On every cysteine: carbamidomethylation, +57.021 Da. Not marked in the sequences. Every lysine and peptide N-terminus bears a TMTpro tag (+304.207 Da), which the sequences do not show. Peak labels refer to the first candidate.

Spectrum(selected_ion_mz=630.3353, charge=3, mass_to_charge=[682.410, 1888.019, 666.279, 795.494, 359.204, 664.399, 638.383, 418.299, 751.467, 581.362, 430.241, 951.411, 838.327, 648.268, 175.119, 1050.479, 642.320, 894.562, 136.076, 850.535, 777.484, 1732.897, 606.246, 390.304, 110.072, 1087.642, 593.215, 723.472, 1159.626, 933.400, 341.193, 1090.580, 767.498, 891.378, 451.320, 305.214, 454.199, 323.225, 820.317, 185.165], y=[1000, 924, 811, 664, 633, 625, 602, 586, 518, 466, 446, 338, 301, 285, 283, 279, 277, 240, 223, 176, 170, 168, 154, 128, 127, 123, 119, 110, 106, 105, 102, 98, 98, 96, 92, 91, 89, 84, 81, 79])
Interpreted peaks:
- 136.076: immonium Y
- 175.119: y1
- 305.214: intact tag
- 341.193: y3-H2O
- 359.204: y3
- 390.304: a1
- 418.299: b1
- 430.241: y4
- 581.362: b2
- 648.268: y6-H2O
- 664.399: b3-H2O
- 666.279: y6
- 682.410: b3
- 767.498: a4
- 777.484: b4-H2O
- 795.494: b4
- 894.562: b5
Proposed sequence: LYTLVLTDPDAPSR with an aluminium ion in place of three protons (+23.958 Da) (unlocalised) [90%]

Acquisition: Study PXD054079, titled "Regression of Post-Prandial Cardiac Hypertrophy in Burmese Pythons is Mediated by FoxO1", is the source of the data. The sample comes from Python bivittatus. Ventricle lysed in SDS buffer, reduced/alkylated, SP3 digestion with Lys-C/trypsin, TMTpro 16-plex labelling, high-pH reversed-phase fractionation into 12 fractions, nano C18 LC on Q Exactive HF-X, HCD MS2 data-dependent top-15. Sample conditions: material: heart ventricle tissue; mixed: pooled feeding timepoints (TMT multiplex). For digestion, trypsin was used. Instrument of acquisition: Q Exactive HF-X. Fragment peaks have been charge-reduced to 1+ wherever their charge could be determined.